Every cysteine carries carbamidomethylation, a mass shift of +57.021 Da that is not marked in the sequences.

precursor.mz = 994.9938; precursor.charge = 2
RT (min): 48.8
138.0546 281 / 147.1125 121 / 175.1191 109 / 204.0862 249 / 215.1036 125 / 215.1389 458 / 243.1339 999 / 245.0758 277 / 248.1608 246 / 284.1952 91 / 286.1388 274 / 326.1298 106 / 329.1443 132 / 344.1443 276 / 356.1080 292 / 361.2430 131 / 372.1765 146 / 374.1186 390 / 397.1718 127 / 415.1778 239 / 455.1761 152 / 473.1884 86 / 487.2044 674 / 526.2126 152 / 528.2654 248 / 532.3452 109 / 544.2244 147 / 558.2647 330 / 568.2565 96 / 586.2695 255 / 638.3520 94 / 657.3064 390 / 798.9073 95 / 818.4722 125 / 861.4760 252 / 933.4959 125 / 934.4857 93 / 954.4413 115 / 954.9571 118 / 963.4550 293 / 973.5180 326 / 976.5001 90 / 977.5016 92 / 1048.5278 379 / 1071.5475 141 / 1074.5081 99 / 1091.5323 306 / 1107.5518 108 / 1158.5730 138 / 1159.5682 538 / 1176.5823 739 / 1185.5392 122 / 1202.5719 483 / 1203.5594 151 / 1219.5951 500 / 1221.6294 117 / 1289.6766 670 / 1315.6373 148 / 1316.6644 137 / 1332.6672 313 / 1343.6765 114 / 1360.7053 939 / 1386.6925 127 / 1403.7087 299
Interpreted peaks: 243.1339 b2, 487.2044 b4, 1219.5951 y10, 1202.5719 y10-NH3, 215.1389 a2, 657.3064 b6, 374.1186 internal-EED, 1332.6672 y11, 1091.5323 y9, 1403.7087 y12, 356.1080 internal-EED-H2O, 344.1443 internal-EDV, 286.1388 internal-DVA, 586.2695 b5, 861.4760 y7, 248.1608 y2, 1315.6373 y11-NH3, 372.1765 b3, 361.2430 y3, 1386.6925 y12-NH3, 147.1125 y1, 532.3452 y4, 1074.5081 y9-NH3, 568.2565 b5-H2O, 977.5016 y8+i, 284.1952 internal-VAI, 976.5001 y8, 473.1884 internal-EEDV
Peptide matches:
* LEEDVAIQDDSNQK[Carbamyl]LTK, 90%
Modifications: carbamylation on K14; Chemical formula: C82H137N23O34; Calculated mass: 1987.9698 Da; Precursor error: +1.6 ppm; Backbone bonds with an ion: 13 of 16; Source protein: Myosin motor domain-containing protein (DPMN_026642, A0A9D4RDQ0); Position in protein: 876-892; Precursor neutral mass: 1987.973 Da; Residues whose order the peaks leave open: L1-E2, S11-Q13

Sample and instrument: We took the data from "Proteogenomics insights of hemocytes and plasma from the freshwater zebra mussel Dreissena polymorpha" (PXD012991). The sample originates from Dreissena polymorpha. The sample was digested using trypsin. Measurements were performed with Q Exactive as the instrument.